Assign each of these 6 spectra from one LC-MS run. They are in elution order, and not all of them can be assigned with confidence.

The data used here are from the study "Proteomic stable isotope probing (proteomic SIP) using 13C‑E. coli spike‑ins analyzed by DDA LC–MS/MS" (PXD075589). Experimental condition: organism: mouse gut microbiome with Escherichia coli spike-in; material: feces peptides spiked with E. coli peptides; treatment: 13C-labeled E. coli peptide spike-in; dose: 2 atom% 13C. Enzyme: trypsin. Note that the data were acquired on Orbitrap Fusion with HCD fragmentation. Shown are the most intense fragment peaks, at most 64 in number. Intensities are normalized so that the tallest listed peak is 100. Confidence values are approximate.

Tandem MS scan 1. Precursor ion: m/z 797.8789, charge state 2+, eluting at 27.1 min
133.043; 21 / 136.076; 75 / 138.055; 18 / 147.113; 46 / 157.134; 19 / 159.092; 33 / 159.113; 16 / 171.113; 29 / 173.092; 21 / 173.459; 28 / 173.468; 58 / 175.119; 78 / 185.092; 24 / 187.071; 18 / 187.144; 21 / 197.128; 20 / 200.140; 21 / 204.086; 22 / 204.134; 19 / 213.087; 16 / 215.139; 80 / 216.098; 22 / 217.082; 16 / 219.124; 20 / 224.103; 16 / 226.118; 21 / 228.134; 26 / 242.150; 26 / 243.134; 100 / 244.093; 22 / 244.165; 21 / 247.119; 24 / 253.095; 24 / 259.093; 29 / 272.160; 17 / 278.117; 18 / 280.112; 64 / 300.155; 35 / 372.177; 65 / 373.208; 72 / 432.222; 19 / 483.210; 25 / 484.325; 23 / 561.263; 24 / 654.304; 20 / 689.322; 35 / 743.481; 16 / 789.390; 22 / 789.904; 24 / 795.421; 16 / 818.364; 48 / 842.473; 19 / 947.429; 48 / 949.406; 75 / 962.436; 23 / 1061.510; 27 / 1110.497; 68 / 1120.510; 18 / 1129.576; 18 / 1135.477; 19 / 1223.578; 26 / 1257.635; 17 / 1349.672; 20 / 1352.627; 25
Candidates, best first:
  IEELYTNTEEPEK (confident)
Termini: one end was not made by the enzyme
Residues the ladder does not order: I1-E2, T6-E10, P11-E12
Annotation:
133.043; 21 <?> / 136.076; 75 <Imm-Y> / 138.055; 18 <?> / 147.113; 46 <y1> / 157.134; 19 <?> / 159.092; 33 <?> / 159.113; 16 <?> / 171.113; 29 <?> / 173.092; 21 <?> / 173.459; 28 <?> / 173.468; 58 <?> / 175.119; 78 <?> / 185.092; 24 <?> / 187.071; 18 <?> / 187.144; 21 <?> / 197.128; 20 <?> / 200.140; 21 <?> / 204.086; 22 <?> / 204.134; 19 <?> / 213.087; 16 <?> / 215.139; 80 <a2> / 216.098; 22 <?> / 217.082; 16 <?> / 219.124; 20 <?> / 224.103; 16 <?> / 226.118; 21 <?> / 228.134; 26 <?> / 242.150; 26 <?> / 243.134; 100 <b2> / 244.093; 22 <?> / 244.165; 21 <?> / 247.119; 24 <?> / 253.095; 24 <?> / 259.093; 29 <?> / 272.160; 17 <?> / 278.117; 18 <?> / 280.112; 64 <?> / 300.155; 35 <?> / 372.177; 65 <b3> / 373.208; 72 <y3> / 432.222; 19 <?> / 483.210; 25 <?> / 484.325; 23 <?> / 561.263; 24 <?> / 654.304; 20 <?> / 689.322; 35 <?> / 743.481; 16 <?> / 789.390; 22 <?> / 789.904; 24 <?> / 795.421; 16 <?> / 818.364; 48 <?> / 842.473; 19 <?> / 947.429; 48 <y8> / 949.406; 75 <?> / 962.436; 23 <?> / 1061.510; 27 <?> / 1110.497; 68 <y9> / 1120.510; 18 <?> / 1129.576; 18 <?> / 1135.477; 19 <?> / 1223.578; 26 <y10> / 1257.635; 17 <?> / 1349.672; 20 <?> / 1352.627; 25 <y11>

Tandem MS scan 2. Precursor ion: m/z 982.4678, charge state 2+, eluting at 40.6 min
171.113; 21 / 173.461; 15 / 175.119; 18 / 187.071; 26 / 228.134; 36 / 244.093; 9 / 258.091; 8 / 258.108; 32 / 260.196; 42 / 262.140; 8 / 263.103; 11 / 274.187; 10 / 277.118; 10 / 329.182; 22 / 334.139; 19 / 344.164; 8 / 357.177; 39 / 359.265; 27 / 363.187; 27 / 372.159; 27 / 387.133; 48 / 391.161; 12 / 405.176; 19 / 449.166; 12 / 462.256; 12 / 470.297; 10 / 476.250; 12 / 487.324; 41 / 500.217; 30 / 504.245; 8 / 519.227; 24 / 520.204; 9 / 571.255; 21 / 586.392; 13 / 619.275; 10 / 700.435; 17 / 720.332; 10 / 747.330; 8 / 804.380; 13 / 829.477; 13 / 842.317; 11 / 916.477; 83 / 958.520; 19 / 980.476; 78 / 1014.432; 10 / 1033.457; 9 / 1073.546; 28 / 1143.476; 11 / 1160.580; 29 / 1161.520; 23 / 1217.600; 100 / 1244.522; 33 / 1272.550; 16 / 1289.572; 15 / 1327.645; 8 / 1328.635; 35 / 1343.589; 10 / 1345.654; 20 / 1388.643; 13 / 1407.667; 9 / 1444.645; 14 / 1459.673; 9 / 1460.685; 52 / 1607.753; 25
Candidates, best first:
  VAGEFDQGSDEENVQVLK (confident)
Termini: one end was not made by the enzyme
Residues the ladder does not order: V1-A2, L17-K18
Annotation:
171.113; 21 <b2> / 173.461; 15 <?> / 175.119; 18 <?> / 187.071; 26 <int. GE> / 228.134; 36 <b3> / 244.093; 9 <int. DQ> / 258.091; 8 <?> / 258.108; 32 <int. AGE> / 260.196; 42 <y2> / 262.140; 8 <?> / 263.103; 11 <int. FD> / 274.187; 10 <?> / 277.118; 10 <int. EF> / 329.182; 22 <a4> / 334.139; 19 <int. GEF> / 344.164; 8 <?> / 357.177; 39 <b4> / 359.265; 27 <y3> / 363.187; 27 <?> / 372.159; 27 <?> / 387.133; 48 <?> / 391.161; 12 <int. FDQ> / 405.176; 19 <int. AGEF> / 449.166; 12 <int. GEFD> / 462.256; 12 <?> / 470.297; 10 <y4-NH3> / 476.250; 12 <a5> / 487.324; 41 <y4> / 500.217; 30 <?> / 504.245; 8 <b5> / 519.227; 24 <?> / 520.204; 9 <int. EFDQ> / 571.255; 21 <?> / 586.392; 13 <y5> / 619.275; 10 <b6> / 700.435; 17 <y6> / 720.332; 10 <?> / 747.330; 8 <b7> / 804.380; 13 <y14++> / 829.477; 13 <y7> / 842.317; 11 <?> / 916.477; 83 <?> / 958.520; 19 <y8> / 980.476; 78 <?> / 1014.432; 10 <?> / 1033.457; 9 <?> / 1073.546; 28 <y9> / 1143.476; 11 <?> / 1160.580; 29 <y10> / 1161.520; 23 <?> / 1217.600; 100 <y11> / 1244.522; 33 <?> / 1272.550; 16 <?> / 1289.572; 15 <?> / 1327.645; 8 <y12-H2O> / 1328.635; 35 <y12-NH3> / 1343.589; 10 <?> / 1345.654; 20 <y12> / 1388.643; 13 <?> / 1407.667; 9 <?> / 1444.645; 14 <?> / 1459.673; 9 <?> / 1460.685; 52 <y13> / 1607.753; 25 <y14>

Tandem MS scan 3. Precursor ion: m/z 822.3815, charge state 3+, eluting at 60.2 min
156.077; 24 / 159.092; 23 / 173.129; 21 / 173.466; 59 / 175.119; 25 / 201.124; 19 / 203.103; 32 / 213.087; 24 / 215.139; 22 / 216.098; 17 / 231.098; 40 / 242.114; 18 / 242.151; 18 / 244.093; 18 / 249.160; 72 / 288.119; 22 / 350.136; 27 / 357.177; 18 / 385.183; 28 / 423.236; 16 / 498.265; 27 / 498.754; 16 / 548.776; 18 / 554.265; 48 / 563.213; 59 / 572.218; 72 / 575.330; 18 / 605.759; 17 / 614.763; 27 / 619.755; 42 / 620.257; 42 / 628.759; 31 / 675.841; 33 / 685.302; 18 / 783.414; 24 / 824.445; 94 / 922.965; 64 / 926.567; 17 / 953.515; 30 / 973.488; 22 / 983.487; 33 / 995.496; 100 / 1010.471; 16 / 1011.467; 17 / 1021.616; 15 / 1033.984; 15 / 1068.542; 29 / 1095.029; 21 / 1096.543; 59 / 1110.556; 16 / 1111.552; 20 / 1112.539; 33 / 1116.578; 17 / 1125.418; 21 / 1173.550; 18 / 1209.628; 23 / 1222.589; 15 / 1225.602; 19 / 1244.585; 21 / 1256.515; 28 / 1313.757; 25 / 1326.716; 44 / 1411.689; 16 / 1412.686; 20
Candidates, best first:
  DGSFHHTC(cam)GGSLITPDWVLTAGH (fairly confident)
Termini: one end was not made by the enzyme
Residues the ladder does not order: D1-S11, P15-D16, W17-V18, T20-G22
Annotation:
156.077; 24 <y1> / 159.092; 23 <Imm-W> / 173.129; 21 <?> / 173.466; 59 <?> / 175.119; 25 <?> / 201.124; 19 <?> / 203.103; 32 <?> / 213.087; 24 <?> / 215.139; 22 <?> / 216.098; 17 <?> / 231.098; 40 <?> / 242.114; 18 <?> / 242.151; 18 <?> / 244.093; 18 <?> / 249.160; 72 <?> / 288.119; 22 <?> / 350.136; 27 <?> / 357.177; 18 <?> / 385.183; 28 <y4> / 423.236; 16 <?> / 498.265; 27 <y5> / 498.754; 16 <?> / 548.776; 18 <y10++> / 554.265; 48 <?> / 563.213; 59 <b11-H2O++> / 572.218; 72 <b11++> / 575.330; 18 <?> / 605.759; 17 <?> / 614.763; 27 <?> / 619.755; 42 <b12-H2O++> / 620.257; 42 <b12-H2O++ iso1> / 628.759; 31 <b12++> / 675.841; 33 <?> / 685.302; 18 <b13++> / 783.414; 24 <y7> / 824.445; 94 <?> / 922.965; 64 <?> / 926.567; 17 <?> / 953.515; 30 <?> / 973.488; 22 <?> / 983.487; 33 <?> / 995.496; 100 <y9> / 1010.471; 16 <?> / 1011.467; 17 <?> / 1021.616; 15 <?> / 1033.984; 15 <?> / 1068.542; 29 <?> / 1095.029; 21 <?> / 1096.543; 59 <y10> / 1110.556; 16 <?> / 1111.552; 20 <?> / 1112.539; 33 <?> / 1116.578; 17 <?> / 1125.418; 21 <b11-H2O> / 1173.550; 18 <?> / 1209.628; 23 <y11> / 1222.589; 15 <?> / 1225.602; 19 <?> / 1244.585; 21 <?> / 1256.515; 28 <b12> / 1313.757; 25 <?> / 1326.716; 44 <?> / 1411.689; 16 <?> / 1412.686; 20 <?>

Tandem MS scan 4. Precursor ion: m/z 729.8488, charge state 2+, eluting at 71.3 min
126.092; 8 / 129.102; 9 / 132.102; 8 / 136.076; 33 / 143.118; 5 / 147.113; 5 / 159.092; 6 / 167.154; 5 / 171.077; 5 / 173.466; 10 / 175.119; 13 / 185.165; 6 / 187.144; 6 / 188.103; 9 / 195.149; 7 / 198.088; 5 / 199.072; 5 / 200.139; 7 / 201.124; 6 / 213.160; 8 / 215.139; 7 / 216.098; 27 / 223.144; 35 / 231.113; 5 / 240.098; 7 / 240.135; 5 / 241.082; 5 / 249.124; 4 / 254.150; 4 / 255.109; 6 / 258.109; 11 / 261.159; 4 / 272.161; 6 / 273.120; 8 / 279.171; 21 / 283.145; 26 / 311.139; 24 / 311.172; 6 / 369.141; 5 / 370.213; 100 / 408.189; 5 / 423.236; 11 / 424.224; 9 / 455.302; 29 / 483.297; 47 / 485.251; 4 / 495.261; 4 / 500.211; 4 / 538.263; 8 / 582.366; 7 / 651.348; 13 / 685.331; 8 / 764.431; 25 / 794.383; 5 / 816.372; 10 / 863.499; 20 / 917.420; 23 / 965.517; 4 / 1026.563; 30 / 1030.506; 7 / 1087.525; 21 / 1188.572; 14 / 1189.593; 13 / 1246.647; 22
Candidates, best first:
  FYLAGNQEQEFL (fairly confident)
Termini: one end was not made by the enzyme
Residues the ladder does not order: F1-Y2, G5-Q7, E8-E10
Annotation:
126.092; 8 <?> / 129.102; 9 <?> / 132.102; 8 <y1> / 136.076; 33 <Imm-Y> / 143.118; 5 <?> / 147.113; 5 <?> / 159.092; 6 <?> / 167.154; 5 <?> / 171.077; 5 <?> / 173.466; 10 <?> / 175.119; 13 <?> / 185.165; 6 <?> / 187.144; 6 <?> / 188.103; 9 <?> / 195.149; 7 <?> / 198.088; 5 <?> / 199.072; 5 <?> / 200.139; 7 <?> / 201.124; 6 <?> / 213.160; 8 <?> / 215.139; 7 <?> / 216.098; 27 <?> / 223.144; 35 <?> / 231.113; 5 <?> / 240.098; 7 <?> / 240.135; 5 <?> / 241.082; 5 <?> / 249.124; 4 <?> / 254.150; 4 <?> / 255.109; 6 <?> / 258.109; 11 <?> / 261.159; 4 <y2-H2O> / 272.161; 6 <?> / 273.120; 8 <?> / 279.171; 21 <y2> / 283.145; 26 <a2> / 311.139; 24 <b2> / 311.172; 6 <?> / 369.141; 5 <?> / 370.213; 100 <?> / 408.189; 5 <?> / 423.236; 11 <?> / 424.224; 9 <b3> / 455.302; 29 <?> / 483.297; 47 <?> / 485.251; 4 <?> / 495.261; 4 <b4> / 500.211; 4 <?> / 538.263; 8 <?> / 582.366; 7 <?> / 651.348; 13 <?> / 685.331; 8 <?> / 764.431; 25 <?> / 794.383; 5 <b7> / 816.372; 10 <?> / 863.499; 20 <?> / 917.420; 23 <?> / 965.517; 4 <?> / 1026.563; 30 <?> / 1030.506; 7 <?> / 1087.525; 21 <?> / 1188.572; 14 <?> / 1189.593; 13 <?> / 1246.647; 22 <?>

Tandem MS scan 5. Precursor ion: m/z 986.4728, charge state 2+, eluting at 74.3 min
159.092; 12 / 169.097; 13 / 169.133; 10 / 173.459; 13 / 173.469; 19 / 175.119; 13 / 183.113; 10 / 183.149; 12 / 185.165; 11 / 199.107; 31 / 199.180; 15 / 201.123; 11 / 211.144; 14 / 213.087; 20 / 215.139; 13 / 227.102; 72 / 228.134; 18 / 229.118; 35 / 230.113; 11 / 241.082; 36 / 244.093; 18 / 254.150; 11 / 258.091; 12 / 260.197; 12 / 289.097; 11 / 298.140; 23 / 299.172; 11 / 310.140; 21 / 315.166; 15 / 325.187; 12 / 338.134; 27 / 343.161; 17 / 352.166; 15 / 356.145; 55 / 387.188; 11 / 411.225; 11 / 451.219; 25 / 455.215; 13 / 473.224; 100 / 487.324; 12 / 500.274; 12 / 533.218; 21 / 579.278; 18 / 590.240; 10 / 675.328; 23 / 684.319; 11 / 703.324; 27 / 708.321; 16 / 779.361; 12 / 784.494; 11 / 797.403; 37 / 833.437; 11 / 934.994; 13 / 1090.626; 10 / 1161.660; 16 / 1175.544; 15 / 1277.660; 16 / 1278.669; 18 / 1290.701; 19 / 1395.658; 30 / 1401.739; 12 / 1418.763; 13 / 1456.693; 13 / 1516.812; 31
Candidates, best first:
  ITGLDPAEPC(cam)FQGLPEEV (tentative)
Annotation:
159.092; 12 <?> / 169.097; 13 <?> / 169.133; 10 <?> / 173.459; 13 <?> / 173.469; 19 <?> / 175.119; 13 <?> / 183.113; 10 <?> / 183.149; 12 <?> / 185.165; 11 <?> / 199.107; 31 <?> / 199.180; 15 <?> / 201.123; 11 <?> / 211.144; 14 <?> / 213.087; 20 <?> / 215.139; 13 <b2> / 227.102; 72 <?> / 228.134; 18 <?> / 229.118; 35 <y2-H2O> / 230.113; 11 <?> / 241.082; 36 <?> / 244.093; 18 <?> / 254.150; 11 <b3-H2O> / 258.091; 12 <?> / 260.197; 12 <?> / 289.097; 11 <?> / 298.140; 23 <?> / 299.172; 11 <?> / 310.140; 21 <?> / 315.166; 15 <?> / 325.187; 12 <?> / 338.134; 27 <?> / 343.161; 17 <?> / 352.166; 15 <?> / 356.145; 55 <?> / 387.188; 11 <?> / 411.225; 11 <?> / 451.219; 25 <?> / 455.215; 13 <y4-H2O> / 473.224; 100 <y4> / 487.324; 12 <?> / 500.274; 12 <b5> / 533.218; 21 <?> / 579.278; 18 <?> / 590.240; 10 <?> / 675.328; 23 <?> / 684.319; 11 <?> / 703.324; 27 <?> / 708.321; 16 <?> / 779.361; 12 <?> / 784.494; 11 <?> / 797.403; 37 <b8> / 833.437; 11 <?> / 934.994; 13 <?> / 1090.626; 10 <?> / 1161.660; 16 <?> / 1175.544; 15 <y10> / 1277.660; 16 <?> / 1278.669; 18 <?> / 1290.701; 19 <?> / 1395.658; 30 <?> / 1401.739; 12 <?> / 1418.763; 13 <?> / 1456.693; 13 <?> / 1516.812; 31 <?>

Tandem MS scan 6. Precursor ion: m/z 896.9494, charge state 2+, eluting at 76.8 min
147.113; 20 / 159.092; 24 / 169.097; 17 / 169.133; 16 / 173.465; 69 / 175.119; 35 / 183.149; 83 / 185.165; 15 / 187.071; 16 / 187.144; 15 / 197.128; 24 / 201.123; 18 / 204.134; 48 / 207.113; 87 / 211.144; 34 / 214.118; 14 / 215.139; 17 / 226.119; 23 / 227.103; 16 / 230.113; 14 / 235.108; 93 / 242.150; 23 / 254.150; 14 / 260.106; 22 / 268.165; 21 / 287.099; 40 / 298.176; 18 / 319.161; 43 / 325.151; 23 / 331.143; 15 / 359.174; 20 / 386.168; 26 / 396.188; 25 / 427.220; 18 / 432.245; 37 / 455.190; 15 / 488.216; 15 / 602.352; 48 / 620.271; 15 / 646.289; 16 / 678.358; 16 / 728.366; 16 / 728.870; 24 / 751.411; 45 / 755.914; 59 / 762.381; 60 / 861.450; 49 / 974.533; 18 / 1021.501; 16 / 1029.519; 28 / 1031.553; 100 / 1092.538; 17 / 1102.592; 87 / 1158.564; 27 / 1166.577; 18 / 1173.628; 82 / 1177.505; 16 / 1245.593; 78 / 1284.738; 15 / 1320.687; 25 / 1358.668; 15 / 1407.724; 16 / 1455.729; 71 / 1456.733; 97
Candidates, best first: no peptide assigned